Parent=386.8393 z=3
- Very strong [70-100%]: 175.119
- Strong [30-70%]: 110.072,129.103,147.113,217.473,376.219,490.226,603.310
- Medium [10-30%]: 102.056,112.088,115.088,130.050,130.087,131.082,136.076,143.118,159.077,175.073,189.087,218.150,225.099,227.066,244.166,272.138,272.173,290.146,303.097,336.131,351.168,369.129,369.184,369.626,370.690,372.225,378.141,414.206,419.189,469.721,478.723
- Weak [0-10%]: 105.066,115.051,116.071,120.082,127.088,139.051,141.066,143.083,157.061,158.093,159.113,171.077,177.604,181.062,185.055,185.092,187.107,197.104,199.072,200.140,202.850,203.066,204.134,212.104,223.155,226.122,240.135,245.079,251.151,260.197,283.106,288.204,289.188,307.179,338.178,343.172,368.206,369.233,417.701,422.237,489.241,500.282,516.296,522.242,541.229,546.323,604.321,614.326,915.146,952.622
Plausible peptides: {"DSESHLAEDR": "99%"}
Mods: none | Theoretical neutral mass: 1157.4949 Da | Mass error: +1.0 ppm | Matched intensity: 36% | Backbone bonds with an ion: 9 of 9 | Measured neutral mass: 1157.496 Da
Ions assigned:
102.056,imm. E
110.072,imm. H
112.088,imm. R-NH3
158.093,y1-NH3
175.073,a2
175.119,y1
185.055,b2-H2O
203.066,b2
272.138,y2-H2O
290.146,y2
370.690,y6^2+
414.206,y7^2+
419.189,y3
469.721,y8-H2O^2+
478.723,y8^2+
490.226,y4
522.242,y9^2+
603.310,y5

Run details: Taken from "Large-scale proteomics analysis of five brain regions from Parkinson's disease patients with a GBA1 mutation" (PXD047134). Organism: Homo sapiens. Recorded for this sample: material: brain tissue; clinical group: idiopathic Parkinson's disease. The protein sample was treated with trypsin for digestion. Run on Q Exactive HF, fragmented with HCD.